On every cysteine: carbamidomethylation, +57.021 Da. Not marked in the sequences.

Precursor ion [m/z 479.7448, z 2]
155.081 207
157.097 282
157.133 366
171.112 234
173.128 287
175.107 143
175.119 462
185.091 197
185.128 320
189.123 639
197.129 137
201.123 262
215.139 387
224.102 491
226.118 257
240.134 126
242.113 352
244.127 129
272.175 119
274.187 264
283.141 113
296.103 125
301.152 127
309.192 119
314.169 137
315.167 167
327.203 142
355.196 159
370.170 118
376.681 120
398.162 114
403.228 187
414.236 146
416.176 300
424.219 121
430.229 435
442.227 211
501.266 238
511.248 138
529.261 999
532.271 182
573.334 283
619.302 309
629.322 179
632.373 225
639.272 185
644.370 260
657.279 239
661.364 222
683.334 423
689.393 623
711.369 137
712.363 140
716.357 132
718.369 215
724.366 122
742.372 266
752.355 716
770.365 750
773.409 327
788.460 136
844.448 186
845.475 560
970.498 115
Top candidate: DKGDLPGSLG
Probability correct: 99%
Competing matches: -
Calculated mass: 957.4767 Da | Protein: COQ9 C-terminal domain-containing protein (SPO0230, Q5LX28) | Stretches of unproven order: D1-K2, P6-G7
Fragment annotation:
155.081 207 ?
157.097 282 ?
157.133 366 ?
171.112 234 y2-H2O
173.128 287 ?
175.107 143 ?
175.119 462 ?
185.091 197 ?
185.128 320 ?
189.123 639 y2
197.129 137 ?
201.123 262 ?
215.139 387 ?
224.102 491 int. PGS-H2O
226.118 257 b2-H2O
240.134 126 ?
242.113 352 int. PGS
244.127 129 b2
272.175 119 ?
274.187 264 ?
283.141 113 b3-H2O
296.103 125 ?
301.152 127 b3
309.192 119 ?
314.169 137 ?
315.167 167 y4-H2O
327.203 142 ?
355.196 159 int. LPGS
370.170 118 ?
376.681 120 b8-H2O²⁺
398.162 114 b4-H2O
403.228 187 ?
414.236 146 int. KGDL
416.176 300 b4
424.219 121 ?
430.229 435 y5
442.227 211 b9²⁺
501.266 238 a5
511.248 138 b5-H2O
529.261 999 b5
532.271 182 ?
573.334 283 ?
619.302 309 ?
629.322 179 ?
632.373 225 ?
639.272 185 ?
644.370 260 ?
657.279 239 ?
661.364 222 ?
683.334 423 b7
689.393 623 ?
711.369 137 ?
712.363 140 ?
716.357 132 ?
718.369 215 ?
724.366 122 ?
742.372 266 a8
752.355 716 b8-H2O
770.365 750 b8
773.409 327 ?
788.460 136 ?
844.448 186 ?
845.475 560 ?
970.498 115 ?
Likely co-fragmented peptide: LAEAGIEVR/2 at m/z 479.27, with y1 175.119; b2 185.128; y2 274.187; b3 314.169; y3 403.228; y5 573.334; y6 644.370; y7 773.409; y8 844.448

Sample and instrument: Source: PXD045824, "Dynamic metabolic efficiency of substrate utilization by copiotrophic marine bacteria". Organisms in this study: Alteromonas macleodii and Ruegeria pomeroyi DSS-3. The sample: strain: DSS-3; material: cells; medium: acetate. Proteins were digested with trypsin. Spectrometer: Orbitrap Fusion.